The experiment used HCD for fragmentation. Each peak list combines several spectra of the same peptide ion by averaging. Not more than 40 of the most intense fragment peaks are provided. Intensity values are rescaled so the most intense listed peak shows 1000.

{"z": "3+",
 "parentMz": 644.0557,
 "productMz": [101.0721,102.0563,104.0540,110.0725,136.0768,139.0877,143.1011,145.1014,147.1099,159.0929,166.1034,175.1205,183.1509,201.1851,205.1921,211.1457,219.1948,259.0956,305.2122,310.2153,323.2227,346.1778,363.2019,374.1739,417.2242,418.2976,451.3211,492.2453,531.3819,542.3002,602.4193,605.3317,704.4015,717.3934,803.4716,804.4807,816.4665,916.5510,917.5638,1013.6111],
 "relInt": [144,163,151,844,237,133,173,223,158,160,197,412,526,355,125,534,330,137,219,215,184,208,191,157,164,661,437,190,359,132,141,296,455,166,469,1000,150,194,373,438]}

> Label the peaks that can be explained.
b5 (804.4807); b1 (418.2976); int. IP (211.1457); int. IP-CO (183.1509); y7 (803.4716); y6 (704.4015); y9 (1013.6111); y1 (175.1205); b6 (917.5638); b2 (531.3819); y5 (605.3317); intact tag (305.2122); int. PLV (310.2153); y3-NH3 (346.1778); y8 (916.5510); y3 (363.2019); y4 (492.2453); E immonium (102.0563); b3 (602.4193)

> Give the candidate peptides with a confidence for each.
(itraq8)-LLASDIPLVVIETSR
How sure: 99%

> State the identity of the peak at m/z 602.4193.
Ion: b3. m/z: 602.4193. Corresponds to the first 3 residues (LLA), charge 1+.

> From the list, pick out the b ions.
b1, b2, b3, b5 and b6.

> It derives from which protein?
Putative cation/proton antiporter YbaL (ybaL, P39830), residues 436 to 450.

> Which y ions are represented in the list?
y1, y3, y4, y5, y6, y7, y8 and y9.